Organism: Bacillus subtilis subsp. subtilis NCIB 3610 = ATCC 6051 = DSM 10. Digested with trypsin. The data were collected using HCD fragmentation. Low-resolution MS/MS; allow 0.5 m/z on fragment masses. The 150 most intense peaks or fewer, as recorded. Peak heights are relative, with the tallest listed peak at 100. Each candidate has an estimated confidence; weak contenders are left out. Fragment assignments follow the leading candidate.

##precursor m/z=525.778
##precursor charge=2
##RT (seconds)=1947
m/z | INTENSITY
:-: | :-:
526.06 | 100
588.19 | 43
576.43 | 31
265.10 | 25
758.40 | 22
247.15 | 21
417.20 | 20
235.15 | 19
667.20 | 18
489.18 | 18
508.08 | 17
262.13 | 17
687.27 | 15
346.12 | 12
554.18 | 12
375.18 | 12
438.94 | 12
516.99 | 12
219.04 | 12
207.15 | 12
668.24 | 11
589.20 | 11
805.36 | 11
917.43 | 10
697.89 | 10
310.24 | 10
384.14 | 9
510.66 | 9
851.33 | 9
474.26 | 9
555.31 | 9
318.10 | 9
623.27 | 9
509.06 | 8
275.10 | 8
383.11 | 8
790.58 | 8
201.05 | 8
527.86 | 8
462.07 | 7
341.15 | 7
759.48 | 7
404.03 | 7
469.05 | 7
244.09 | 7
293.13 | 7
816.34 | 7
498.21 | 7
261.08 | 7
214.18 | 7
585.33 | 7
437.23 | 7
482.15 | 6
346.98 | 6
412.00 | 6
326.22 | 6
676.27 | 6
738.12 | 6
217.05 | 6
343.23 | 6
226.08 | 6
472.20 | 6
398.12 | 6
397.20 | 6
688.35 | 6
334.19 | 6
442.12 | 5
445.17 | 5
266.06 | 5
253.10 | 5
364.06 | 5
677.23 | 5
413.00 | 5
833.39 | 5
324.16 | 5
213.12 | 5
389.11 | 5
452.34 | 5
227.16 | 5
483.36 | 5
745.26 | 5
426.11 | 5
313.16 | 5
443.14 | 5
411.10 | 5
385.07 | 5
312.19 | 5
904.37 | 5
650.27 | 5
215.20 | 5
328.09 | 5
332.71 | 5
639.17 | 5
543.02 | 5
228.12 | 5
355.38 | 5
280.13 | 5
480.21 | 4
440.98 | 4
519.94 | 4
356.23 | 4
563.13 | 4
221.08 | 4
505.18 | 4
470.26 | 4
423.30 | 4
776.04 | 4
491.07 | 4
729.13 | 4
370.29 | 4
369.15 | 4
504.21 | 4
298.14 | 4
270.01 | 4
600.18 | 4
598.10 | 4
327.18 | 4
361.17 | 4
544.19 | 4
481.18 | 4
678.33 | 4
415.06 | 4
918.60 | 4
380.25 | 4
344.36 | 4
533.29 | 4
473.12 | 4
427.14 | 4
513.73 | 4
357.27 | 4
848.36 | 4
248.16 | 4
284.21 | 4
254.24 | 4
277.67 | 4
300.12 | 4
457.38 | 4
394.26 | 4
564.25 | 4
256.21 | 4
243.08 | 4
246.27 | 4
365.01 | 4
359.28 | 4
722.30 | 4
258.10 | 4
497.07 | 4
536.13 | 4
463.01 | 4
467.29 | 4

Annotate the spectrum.
262.13 y2, 265.10 a2, 293.13 b2, 346.12 b3-H2O, 364.06 b3, 375.18 y3, 445.17 b4-H2O, 489.18 y4, 588.19 y5, 589.20 y5 isotope, 676.27 b6, 687.27 y6, 688.35 y6 isotope, 758.40 y7, 759.48 y7 isotope, 904.37 b8

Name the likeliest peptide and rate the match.
EYAVVNLDK
Probability: 0.99

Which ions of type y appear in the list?
y2, y3, y4, y5, y6 and y7.

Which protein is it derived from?
Large ribosomal subunit protein uL15 (rplO, P19946), residues 73 to 81.